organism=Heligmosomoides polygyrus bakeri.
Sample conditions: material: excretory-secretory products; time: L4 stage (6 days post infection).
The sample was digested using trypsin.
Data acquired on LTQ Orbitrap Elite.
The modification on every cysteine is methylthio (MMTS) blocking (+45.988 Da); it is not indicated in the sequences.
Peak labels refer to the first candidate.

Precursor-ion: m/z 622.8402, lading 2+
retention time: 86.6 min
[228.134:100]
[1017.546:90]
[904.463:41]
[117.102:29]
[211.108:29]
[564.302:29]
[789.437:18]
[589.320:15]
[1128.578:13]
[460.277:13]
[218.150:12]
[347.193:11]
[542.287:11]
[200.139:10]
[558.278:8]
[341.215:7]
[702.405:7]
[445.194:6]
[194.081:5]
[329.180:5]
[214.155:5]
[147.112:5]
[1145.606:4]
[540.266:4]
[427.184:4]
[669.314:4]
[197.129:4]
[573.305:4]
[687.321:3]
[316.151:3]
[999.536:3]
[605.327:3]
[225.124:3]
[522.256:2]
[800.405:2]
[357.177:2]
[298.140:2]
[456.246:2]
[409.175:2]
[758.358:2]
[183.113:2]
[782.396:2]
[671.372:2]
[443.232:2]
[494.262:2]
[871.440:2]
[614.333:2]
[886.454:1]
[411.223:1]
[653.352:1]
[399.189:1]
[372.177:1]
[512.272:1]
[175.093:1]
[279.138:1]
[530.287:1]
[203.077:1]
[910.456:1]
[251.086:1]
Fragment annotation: y1 (147.112), a2 (200.139), b2-NH3 (211.108), y2 (218.150), b2 (228.134), internal LDS-H2O (298.140), internal LDS (316.151), y3-H2O (329.180), b3 (341.215), y3 (347.193), internal QLD (357.177), internal EIE (372.177), internal DSIE (445.194), b4 (456.246), y4 (460.277), y10-H2O++ (564.302), y10++ (573.305), y5 (589.320), precursor-NH3++ (614.333), y6 (702.405), y7 (789.437), y8-H2O (886.454), y8 (904.463), y9-H2O (999.536), y9 (1017.546), y10-NH3 (1128.578), y10 (1145.606)
Potential peptides:
1) VQLDSIEIEAK (very high, 99%)
Mods: none
Calculated monoisotopic mass: 1243.6660 Da
Precursor error: -0.1 ppm
Bond coverage: 10 of 10
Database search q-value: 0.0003
Protein match: Nucleosome assembly protein 1-like 1 (HPBE_LOCUS6698, A0A183FIH4)
Taxon: Heligmosomoides polygyrus